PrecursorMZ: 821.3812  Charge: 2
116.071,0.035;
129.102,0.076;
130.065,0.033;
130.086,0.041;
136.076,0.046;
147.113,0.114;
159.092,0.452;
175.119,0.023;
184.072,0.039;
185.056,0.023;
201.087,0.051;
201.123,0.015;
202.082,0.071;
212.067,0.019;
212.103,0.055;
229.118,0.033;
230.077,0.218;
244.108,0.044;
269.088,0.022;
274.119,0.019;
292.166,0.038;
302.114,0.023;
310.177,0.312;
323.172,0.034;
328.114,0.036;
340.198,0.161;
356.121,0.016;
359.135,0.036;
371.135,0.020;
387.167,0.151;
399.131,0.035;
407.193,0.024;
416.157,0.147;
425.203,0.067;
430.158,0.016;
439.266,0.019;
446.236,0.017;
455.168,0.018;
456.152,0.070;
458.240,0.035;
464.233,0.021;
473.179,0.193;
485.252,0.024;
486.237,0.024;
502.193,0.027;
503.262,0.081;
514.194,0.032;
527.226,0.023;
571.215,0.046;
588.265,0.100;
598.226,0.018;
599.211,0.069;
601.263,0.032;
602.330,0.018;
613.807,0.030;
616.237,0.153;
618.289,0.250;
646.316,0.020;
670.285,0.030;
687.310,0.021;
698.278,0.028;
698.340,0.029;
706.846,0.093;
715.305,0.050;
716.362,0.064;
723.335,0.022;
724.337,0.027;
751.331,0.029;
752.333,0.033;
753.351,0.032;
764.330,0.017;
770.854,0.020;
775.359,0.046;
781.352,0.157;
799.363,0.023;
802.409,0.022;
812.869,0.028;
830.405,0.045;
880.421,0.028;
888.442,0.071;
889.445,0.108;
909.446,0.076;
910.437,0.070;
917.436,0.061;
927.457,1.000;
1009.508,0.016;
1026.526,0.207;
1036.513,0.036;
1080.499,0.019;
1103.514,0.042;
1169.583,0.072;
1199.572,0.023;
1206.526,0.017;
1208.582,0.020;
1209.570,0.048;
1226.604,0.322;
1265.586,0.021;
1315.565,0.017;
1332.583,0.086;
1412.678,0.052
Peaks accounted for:
m/z 147.113: y1 +K
m/z 310.177: y2 +Y
m/z 425.203: y3 +D
m/z 588.265: y4 +Y
m/z 716.362: y5 +K
m/z 830.405: y6 +N
m/z 927.457: y7 +P
m/z 464.233: y7^2
m/z 1026.526: y8 +V
m/z 1169.583: y9 +E(me)
m/z 1226.604: y10 +G
m/z 613.807: y10^2
m/z 1412.678: y11 +W
m/z 706.846: y11^2
m/z 230.077: b2 +ND
m/z 416.157: b3 +W
m/z 473.179: b4 +G
m/z 616.237: b5 +E(me)
m/z 715.305: b6 +V
m/z 1332.583: b11
m/z 129.102: y1-H2O
m/z 130.086: y1-NH3
m/z 292.166: y2-H2O
m/z 407.193: y3-H2O
m/z 909.446: y7-H2O
m/z 910.437: y7-NH3
m/z 1009.508: y8-NH3
m/z 1209.570: y10-NH3
m/z 212.067: b2-H2O
m/z 399.131: b3-NH3
m/z 455.168: b4-H2O
m/z 456.152: b4-NH3
m/z 598.226: b5-H2O
m/z 599.211: b5-NH3
m/z 698.278: b6-NH3
m/z 1315.565: b11-NH3
m/z 202.082: a2
m/z 687.310: a6
m/z 812.869: prec-NH3^2
m/z 201.087: int. GE(me)
m/z 212.103: int. PN
m/z 244.108: int. WG
m/z 274.119: int. DW-CO
m/z 302.114: int. DW
m/z 340.198: int. PNK
m/z 359.135: int. DWG
m/z 387.167: int. WGE(me)
m/z 439.266: int. VPNK
m/z 486.237: int. WGE(me)V
m/z 502.193: int. DWGE(me)
m/z 503.262: int. PNKY
m/z 618.289: int. PNKYD
m/z 781.352: int. PNKYDY
m/z 136.076: Y immonium
m/z 159.092: W immonium
Proposed peptides: {"NDWGE(me)VPNKYDYK": 0.90}
Calculated monoisotopic mass: 1640.7471 Da
Mass error: +0.5 ppm
Cleavages seen: 11 of 12
Neutral mass: 1640.748 Da

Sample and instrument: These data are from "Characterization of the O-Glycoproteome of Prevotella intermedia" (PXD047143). Sampled organism(s): Prevotella intermedia ATCC 25611 = DSM 20706. The sample: strain: ATCC 25611. Digestion enzyme: trypsin. Instrument | Orbitrap Fusion Lumos.